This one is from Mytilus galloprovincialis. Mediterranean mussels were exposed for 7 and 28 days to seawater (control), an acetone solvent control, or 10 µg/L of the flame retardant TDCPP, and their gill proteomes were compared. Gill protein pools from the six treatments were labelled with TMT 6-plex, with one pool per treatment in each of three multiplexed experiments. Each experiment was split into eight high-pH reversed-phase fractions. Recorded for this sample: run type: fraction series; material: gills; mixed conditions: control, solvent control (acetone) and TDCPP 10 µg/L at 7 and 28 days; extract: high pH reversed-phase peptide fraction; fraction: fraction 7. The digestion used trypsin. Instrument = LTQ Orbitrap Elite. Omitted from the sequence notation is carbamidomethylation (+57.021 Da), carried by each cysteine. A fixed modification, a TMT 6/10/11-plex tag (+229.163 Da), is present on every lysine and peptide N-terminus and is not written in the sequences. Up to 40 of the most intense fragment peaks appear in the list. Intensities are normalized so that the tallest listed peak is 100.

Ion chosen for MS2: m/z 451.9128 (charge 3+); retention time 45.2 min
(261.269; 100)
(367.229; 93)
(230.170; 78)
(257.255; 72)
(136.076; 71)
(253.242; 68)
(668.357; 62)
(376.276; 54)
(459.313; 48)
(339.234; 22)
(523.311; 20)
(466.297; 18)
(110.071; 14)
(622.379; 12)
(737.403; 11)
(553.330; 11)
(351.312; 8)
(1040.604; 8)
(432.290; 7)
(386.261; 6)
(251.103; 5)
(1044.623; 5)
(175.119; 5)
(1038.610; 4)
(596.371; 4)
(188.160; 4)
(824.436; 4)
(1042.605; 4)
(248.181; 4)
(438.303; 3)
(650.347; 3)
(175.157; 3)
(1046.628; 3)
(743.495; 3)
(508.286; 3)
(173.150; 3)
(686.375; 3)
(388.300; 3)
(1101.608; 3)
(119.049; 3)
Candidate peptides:
1. HVSDYM[Oxidation]K [99%]
Modified residues: oxidation on M6
Chemical formula: C54[13C]8H98N12[15N]2O17S
Precursor mass error: +0.1 ppm
Matched intensity: 62%
Cleavages seen: 6 of 6
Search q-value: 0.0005
Protein: Large ribosomal subunit protein uL18 (MGAL_10B016514, A0A8B6GGN9)
Species: Mytilus galloprovincialis
Order not shown by the fragments: none
Assignments: imm. H = 110.071 | imm. Y = 136.076 | whole tag = 230.170 | a1 = 339.234 | b1 = 367.229 | y1 = 376.276 | a2 = 438.303 | y2-CH4SO = 459.313 | b2 = 466.297 | y2 = 523.311 | b3 = 553.330 | y3-CH4SO = 622.379 | b4-H2O = 650.347 | b4 = 668.357 | y3 = 686.375 | y4-CH4SO = 737.403 | y5-CH4SO = 824.436